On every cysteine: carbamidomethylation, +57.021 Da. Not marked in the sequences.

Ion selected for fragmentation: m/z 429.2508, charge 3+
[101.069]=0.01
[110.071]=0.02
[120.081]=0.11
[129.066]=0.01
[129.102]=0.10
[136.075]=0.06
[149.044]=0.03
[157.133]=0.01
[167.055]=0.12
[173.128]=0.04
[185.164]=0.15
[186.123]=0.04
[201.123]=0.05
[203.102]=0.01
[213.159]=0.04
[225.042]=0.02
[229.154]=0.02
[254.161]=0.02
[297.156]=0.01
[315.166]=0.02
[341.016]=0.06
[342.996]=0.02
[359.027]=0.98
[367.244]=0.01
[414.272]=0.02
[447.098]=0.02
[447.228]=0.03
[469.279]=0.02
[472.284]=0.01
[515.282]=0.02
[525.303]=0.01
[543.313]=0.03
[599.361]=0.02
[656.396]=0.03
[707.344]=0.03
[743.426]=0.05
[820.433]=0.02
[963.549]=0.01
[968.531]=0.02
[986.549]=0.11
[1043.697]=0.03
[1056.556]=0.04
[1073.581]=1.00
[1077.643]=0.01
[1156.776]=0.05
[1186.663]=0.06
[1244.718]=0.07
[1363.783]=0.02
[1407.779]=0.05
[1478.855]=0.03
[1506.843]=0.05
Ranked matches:
  VLPRLPYGAGRS - high
Mods: none | Theoretical neutral mass: 1284.7303 Da | Error: +0.2 ppm | Share of listed intensity explained: 38% | Backbone bonds with an ion: 5 of 11 | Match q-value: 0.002 | From protein: Secretogranin-2 (SCG2, P13521) | Taxon: Homo sapiens | Observed mass: 1284.731 Da | Order taken from the database: P3-R4, P6-Y7, G8-S12
What each peak is:
m/z 136.075: Y immonium
m/z 185.164: a2
m/z 213.159: b2
m/z 367.244: int(LPR)
m/z 447.228: y5
m/z 707.344: y7
m/z 820.433: y8
m/z 1056.556: y10-NH3
m/z 1073.581: y10
m/z 1186.663: y11

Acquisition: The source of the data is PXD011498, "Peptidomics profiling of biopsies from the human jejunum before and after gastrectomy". Sample source (organism): Homo sapiens. Sample conditions: material: jejunum biopsy tissue; extract: peptides, guanidine HCl homogenate, acetonitrile precipitation, HLB solid phase extraction, reduced and alkylated. The peptides were measured without protease digestion. Recorded on Q Exactive.